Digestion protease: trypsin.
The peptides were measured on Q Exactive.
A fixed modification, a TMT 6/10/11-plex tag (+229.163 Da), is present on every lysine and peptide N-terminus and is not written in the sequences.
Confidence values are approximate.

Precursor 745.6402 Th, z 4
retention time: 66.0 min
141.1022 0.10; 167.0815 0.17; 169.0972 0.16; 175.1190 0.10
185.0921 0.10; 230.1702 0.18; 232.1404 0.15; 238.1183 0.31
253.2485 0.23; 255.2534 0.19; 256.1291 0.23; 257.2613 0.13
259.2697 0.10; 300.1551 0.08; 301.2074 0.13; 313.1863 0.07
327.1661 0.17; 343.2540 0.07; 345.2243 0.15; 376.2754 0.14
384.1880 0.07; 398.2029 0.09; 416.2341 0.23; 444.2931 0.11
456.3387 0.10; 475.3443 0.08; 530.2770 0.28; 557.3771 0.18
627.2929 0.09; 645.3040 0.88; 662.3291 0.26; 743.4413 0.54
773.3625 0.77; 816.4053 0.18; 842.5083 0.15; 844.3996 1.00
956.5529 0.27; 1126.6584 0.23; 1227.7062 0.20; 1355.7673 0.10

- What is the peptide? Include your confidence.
  ADNDQAPSAAAPASQQTGLNVGELVIGR - confident, 99%

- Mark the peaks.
  y1 (175.12) | y2 (232.14) | y3 (345.22) | y4 (444.29) | y5 (557.38) | y7 (743.44) | y8 (842.51) | y9 (956.55) | y11 (1126.66) | y12 (1227.71) | y13 (1355.77) | b1 (301.21) | b2 (416.23) | b3 (530.28) | b4 (645.30) | b5 (773.36) | b6 (844.40) | b4-H2O (627.29) | a6 (816.41) | AP-CO internal (141.10) | PS-H2O internal (167.08) | AP internal (169.10) | PS internal (185.09) | APS-H2O internal (238.12) | APS internal (256.13) | GEL internal (300.16) | APSA internal (327.17) | QAPS internal (384.19) | PSAAA internal (398.20) | cleaved tag (230.17)

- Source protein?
  Translin-1 (KIW84_051820, A0A9D5AE82, Pisum sativum), residues 622 to 649 (other genes whose proteins hold it: 2).

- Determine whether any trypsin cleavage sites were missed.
  There are none.

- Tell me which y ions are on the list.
  y1, y2, y3, y4, y5, y7, y8, y9, y11, y12 and y13.